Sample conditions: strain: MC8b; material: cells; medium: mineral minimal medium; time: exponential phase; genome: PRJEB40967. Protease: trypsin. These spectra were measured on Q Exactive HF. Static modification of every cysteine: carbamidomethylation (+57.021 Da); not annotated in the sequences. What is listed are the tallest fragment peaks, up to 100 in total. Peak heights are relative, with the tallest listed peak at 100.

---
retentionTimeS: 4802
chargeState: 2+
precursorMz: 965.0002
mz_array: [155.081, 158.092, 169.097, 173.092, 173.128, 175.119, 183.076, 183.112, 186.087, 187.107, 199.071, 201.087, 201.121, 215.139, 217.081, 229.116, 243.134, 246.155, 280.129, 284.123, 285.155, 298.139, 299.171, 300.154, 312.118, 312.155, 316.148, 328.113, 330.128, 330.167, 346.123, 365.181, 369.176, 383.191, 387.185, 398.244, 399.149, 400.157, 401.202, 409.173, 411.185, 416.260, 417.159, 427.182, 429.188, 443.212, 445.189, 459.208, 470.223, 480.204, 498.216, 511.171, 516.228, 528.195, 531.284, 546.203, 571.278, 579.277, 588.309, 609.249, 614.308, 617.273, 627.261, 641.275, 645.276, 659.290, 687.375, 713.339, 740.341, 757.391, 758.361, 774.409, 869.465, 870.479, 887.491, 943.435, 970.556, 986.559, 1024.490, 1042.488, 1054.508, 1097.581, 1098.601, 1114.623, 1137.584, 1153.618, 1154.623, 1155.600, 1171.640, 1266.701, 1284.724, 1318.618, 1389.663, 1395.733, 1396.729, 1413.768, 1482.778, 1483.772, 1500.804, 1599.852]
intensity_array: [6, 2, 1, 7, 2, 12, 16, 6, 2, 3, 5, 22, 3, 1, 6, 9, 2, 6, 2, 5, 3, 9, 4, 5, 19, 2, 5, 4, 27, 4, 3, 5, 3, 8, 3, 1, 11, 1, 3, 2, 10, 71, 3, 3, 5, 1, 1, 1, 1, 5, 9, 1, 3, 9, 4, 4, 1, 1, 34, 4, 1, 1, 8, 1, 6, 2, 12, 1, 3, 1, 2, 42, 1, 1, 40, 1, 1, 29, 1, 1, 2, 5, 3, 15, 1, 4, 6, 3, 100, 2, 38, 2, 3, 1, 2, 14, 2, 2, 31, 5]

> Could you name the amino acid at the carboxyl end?
R, arginine.

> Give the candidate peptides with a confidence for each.
EAEVSEIGQVLSVGDGIAR
Confidence: secure, 99%

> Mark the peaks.
175.12 y1
246.16 y2
416.26 y4
531.28 y5
588.31 y6
687.38 y7
774.41 y8
887.49 y9
986.56 y10
1114.62 y11
1171.64 y12
1284.72 y13
1413.77 y14
1500.80 y15
1599.85 y16
201.09 b2
330.13 b3
516.23 b5
645.28 b6
758.36 b7
943.44 b9
158.09 y1-NH3
571.28 y6-NH3
1097.58 y11-NH3
1153.62 y12-H2O
1154.62 y12-NH3
1266.70 y13-H2O
1396.73 y14-NH3
1482.78 y15-H2O
1483.77 y15-NH3
183.08 b2-H2O
312.12 b3-H2O
411.19 b4-H2O
498.22 b5-H2O
627.26 b6-H2O
740.34 b7-H2O
1024.49 b10-H2O
1137.58 b11-H2O
173.09 a2
617.27 a6
169.10 int(VS-H2O)
173.13 int(LS-CO)
183.11 int(LS-H2O)
186.09 int(GQ)
187.11 int(VS)
199.07 int(SE-H2O)
201.12 int(LS)
215.14 int(EI-CO)
217.08 int(SE)
229.12 int(EV)
243.13 int(EI)
285.16 int(GQV)
298.14 int(EVS-H2O)
299.17 int(IGQ)
300.15 int(AEV)
312.16 int(SEI-H2O)
316.15 int(EVS)
330.17 int(SEI)
387.19 int(AEVS)
445.19 int(EVSE)

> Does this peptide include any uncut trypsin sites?
No.

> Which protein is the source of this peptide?
ATP synthase subunit alpha (atpA, N0BI75, Hyphomicrobium denitrificans), residues 22 to 40.